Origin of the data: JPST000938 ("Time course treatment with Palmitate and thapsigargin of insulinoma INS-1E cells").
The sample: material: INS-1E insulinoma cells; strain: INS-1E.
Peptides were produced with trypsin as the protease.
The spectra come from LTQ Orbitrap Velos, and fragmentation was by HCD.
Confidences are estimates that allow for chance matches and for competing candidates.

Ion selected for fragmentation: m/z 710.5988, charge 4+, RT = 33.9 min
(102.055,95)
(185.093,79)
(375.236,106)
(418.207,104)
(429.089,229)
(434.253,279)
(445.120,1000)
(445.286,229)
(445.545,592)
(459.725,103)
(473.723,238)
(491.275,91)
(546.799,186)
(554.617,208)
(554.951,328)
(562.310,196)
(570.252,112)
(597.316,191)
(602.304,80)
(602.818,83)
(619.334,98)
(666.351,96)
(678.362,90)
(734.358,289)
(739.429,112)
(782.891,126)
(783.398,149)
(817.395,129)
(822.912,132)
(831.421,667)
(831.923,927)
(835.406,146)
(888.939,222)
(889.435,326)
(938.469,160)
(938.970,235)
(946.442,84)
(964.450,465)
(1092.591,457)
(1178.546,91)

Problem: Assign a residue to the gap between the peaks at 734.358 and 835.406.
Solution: Peak-to-peak difference 101.048; matches threonine (T), residue mass 101.048.

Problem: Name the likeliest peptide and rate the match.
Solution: (itraq8)-EGAGDTEVDPSEQQPQQHNLSLR (prob. 99%)

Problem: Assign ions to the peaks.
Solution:
  102.055 imm. E
  185.093 internal PS
  375.236 y3
  434.253 b1
  491.275 b2
  546.799 y9++
  554.617 y14+++
  554.951 y14+++ 13C
  562.310 b3
  570.252 internal PSEQQ
  619.334 b4
  666.351 y11-NH3++
  734.358 b5
  739.429 y6
  782.891 y13++
  783.398 y13++ 13C
  817.395 b6-H2O
  822.912 y14-NH3++
  831.421 y14++
  831.923 y14++ 13C
  835.406 b6
  888.939 y15++
  889.435 y15++ 13C
  938.469 y16++
  938.970 y16++ 13C
  946.442 b7-H2O
  964.450 b7
  1092.591 y9
  1178.546 b9

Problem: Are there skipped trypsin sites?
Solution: Missed cleavages: none.

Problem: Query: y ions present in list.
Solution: y3, y6, y9, y13, y14, y15 and y16.

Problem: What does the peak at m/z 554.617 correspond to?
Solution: At m/z 554.617 the ion is y14+++, which denotes the last 14 residues (PSEQQPQQHNLSLR), charge 3+.